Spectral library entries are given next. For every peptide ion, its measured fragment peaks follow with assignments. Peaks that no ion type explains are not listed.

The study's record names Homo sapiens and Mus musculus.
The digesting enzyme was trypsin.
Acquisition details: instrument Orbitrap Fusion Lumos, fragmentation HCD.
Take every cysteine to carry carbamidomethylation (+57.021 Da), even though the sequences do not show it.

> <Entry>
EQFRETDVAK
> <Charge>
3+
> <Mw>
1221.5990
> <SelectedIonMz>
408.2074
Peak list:
pic 147.113 / 89 (y1)
pic 187.108 / 17 (DV-28 internal)
pic 200.139 / 17 (y2-18)
pic 201.123 / 8 (y2-17)
pic 215.103 / 9 (DV internal)
pic 218.150 / 100 (y2)
pic 240.098 / 66 (b2-18)
pic 286.151 / 11 (RE internal)
pic 304.177 / 8 (FR internal)
pic 317.218 / 56 (y3)
pic 400.717 / 24 (y7-18^2)
pic 432.245 / 46 (y4)
pic 474.251 / 17 (y8-18^2)
pic 483.256 / 87 (y8^2)
pic 502.226 / 38 (RETD internal)
pic 533.293 / 17 (y5)
pic 538.773 / 20 (y9-17^2)
pic 543.267 / 38 (b4-18)
pic 547.285 / 10 (y9^2)
pic 644.322 / 21 (y6-18)
pic 662.335 / 14 (y6)
pic 888.383 / 18 (b7-18)
pic 906.394 / 12 (b7)
Certainty: 99%